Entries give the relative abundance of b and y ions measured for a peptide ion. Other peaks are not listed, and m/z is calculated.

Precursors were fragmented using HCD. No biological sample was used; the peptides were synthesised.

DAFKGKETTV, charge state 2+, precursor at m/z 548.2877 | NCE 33
118.086	17	y1
187.071	61	b2
219.134	64	y2
320.182	6	y3
334.140	16	b3
381.721	22	y7^2+
388.701	4	b7^2+
439.224	15	b8^2+
449.224	5	y4
455.256	57	y8^2+
462.235	5	b4
489.748	21	b9^2+
490.774	32	y9^2+
519.256	9	b5
577.319	7	y5
634.341	100	y6
647.351	12	b6
762.436	79	y7
776.394	18	b7
877.441	21	b8
909.504	25	y8
978.489	6	b9

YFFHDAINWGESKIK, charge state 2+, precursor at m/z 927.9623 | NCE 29
147.113	31	y1
260.197	26	y2
311.139	42	b2
475.324	31	y4
699.362	69	y12^2+
772.896	100	y13^2+
846.431	32	y14^2+
854.910	35	b14^2+
961.510	31	y8
1145.631	39	y10
1260.658	73	y11
1397.717	35	y12

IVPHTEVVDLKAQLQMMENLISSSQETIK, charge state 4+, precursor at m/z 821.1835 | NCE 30
147.113	14	y1
213.160	16	b2
260.197	4	y2
310.213	3	b3
361.245	7	y3
447.271	2	b4
490.287	6	y4
496.767	2	y9^2+
515.300	3	b14^3+
548.319	4	b5
552.308	3	b10^2+
557.986	5	b15^3+
610.330	3	y11^2+
618.346	6	y5
677.362	7	b6
705.378	16	y6
715.904	5	b13^2+
764.736	4	y20^3+
776.430	8	b7
792.410	25	y7
805.892	3	y14^2+
836.475	14	b15^2+
875.499	11	b8
879.442	100	y8
901.995	18	b16^2+
926.463	8	y16^2+
931.482	3	b25^3+
967.516	9	b17^2+
974.496	7	b26^3+
990.525	8	b9
991.507	6	y26^3+
992.526	45	y9
1026.011	3	y18^2+
1032.037	7	b18^2+
1089.058	16	b19^2+
1090.058	14	y19^2+
1103.609	9	b10
1105.610	5	y10
1145.600	10	b20^2+
1146.601	4	y20^2+
1219.653	4	y11
1231.704	3	b11
1332.690	4	b24^2+

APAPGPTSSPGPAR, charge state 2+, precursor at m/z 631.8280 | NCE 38
169.097	100	b2
175.119	48	y1
240.134	39	b3
400.230	8	y4
435.227	46	y9^2+
463.738	8	y10^2+
497.283	59	y5
512.265	89	y11^2+
547.783	15	y12^2+
584.315	30	y6
671.347	51	y7
772.395	29	y8
869.448	42	y9
926.469	78	y10
1023.522	79	y11
1094.559	28	y12

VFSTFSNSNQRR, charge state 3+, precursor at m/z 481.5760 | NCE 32
175.119	13	y1
230.143	1	y3^2+
247.144	7	b2
330.680	1	y5^2+
334.176	3	b3
387.702	12	y6^2+
431.218	5	y7^2+
504.752	11	y8^2+
555.276	14	y9^2+
598.792	100	y10^2+
672.326	41	y11^2+
774.397	1	y6

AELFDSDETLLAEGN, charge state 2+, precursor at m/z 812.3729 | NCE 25
133.061	92	y1
190.082	94	y2
201.087	75	b2
314.171	47	b3
319.125	69	y3
390.162	81	y4
503.246	60	y5
907.368	33	b8
1008.416	27	b9
1121.500	100	b10
1234.584	48	b11

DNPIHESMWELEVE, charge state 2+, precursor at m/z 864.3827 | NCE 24
148.060	27	y1
230.077	7	b2
247.129	59	y2
376.171	10	y3
489.255	13	y4
555.737	5	b9^2+
577.273	4	b5
618.298	7	y5
620.259	64	b10^2+
676.801	53	b11^2+
706.315	4	b6
741.322	100	b12^2+
790.856	17	b13^2+
793.348	6	b7
804.377	4	y6
924.388	12	b8
1110.467	18	b9
1239.510	31	b10
1352.594	15	b11
1481.637	8	b12

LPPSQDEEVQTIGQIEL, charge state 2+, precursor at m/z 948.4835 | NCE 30
132.102	19	y1
211.144	18	b2
261.145	18	y2
374.229	57	y3
559.309	20	y5
672.393	17	y6
896.400	43	b8
995.468	100	b9
1123.527	49	b10
1224.574	76	b11
1337.658	55	b12
1394.680	29	b13
1522.738	32	b14

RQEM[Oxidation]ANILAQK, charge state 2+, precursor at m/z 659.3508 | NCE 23
147.113	49	y1
275.171	55	y2
346.208	57	y3
373.666	5	b6^2+
414.210	21	b3
430.208	33	b7^2+
459.293	26	y4
486.750	38	b8^2+
522.269	46	b9^2+
746.325	8	b6
859.409	59	b7
904.492	7	y8
972.493	72	b8
1043.530	100	b9
1171.589	69	b10

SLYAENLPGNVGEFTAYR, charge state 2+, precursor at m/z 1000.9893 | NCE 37
175.119	14	y1
201.123	16	b2
338.182	5	y2
364.187	18	b3
409.219	6	y3
435.224	6	b4
510.267	6	y4
557.270	1	y10^2+
564.266	3	b5
605.796	1	y11^2+
657.336	14	y5
678.309	1	b6
786.378	2	y6
791.393	4	b7
843.400	16	y7
942.468	6	y8
1056.511	3	y9
1059.510	1	b10
1113.532	7	y10
1210.585	100	y11
1323.669	6	y12
1437.712	7	y13
1566.755	3	y14
1637.792	2	y15

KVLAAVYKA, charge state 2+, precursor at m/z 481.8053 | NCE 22
218.150	20	y2
228.171	20	b2
341.255	10	b3
381.213	17	y3
412.292	9	b4
437.281	15	b8^2+
480.282	9	y4
483.329	12	b5
551.319	13	y5
582.397	31	b6
622.356	26	y6
735.440	100	y7
745.461	72	b7
834.508	69	y8

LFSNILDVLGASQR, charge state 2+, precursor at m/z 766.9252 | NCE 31
175.119	14	y1
261.160	31	b2
303.178	4	y2
348.192	9	b3
390.210	15	y3
461.247	11	y4
462.235	25	b4
518.268	67	y5
575.319	24	b5
631.352	45	y6
688.403	5	b6
730.421	29	y7
845.448	71	y8
902.498	5	b8
958.532	100	y9
1071.616	14	y10
1072.604	4	b10
1185.659	10	y11
1272.691	31	y12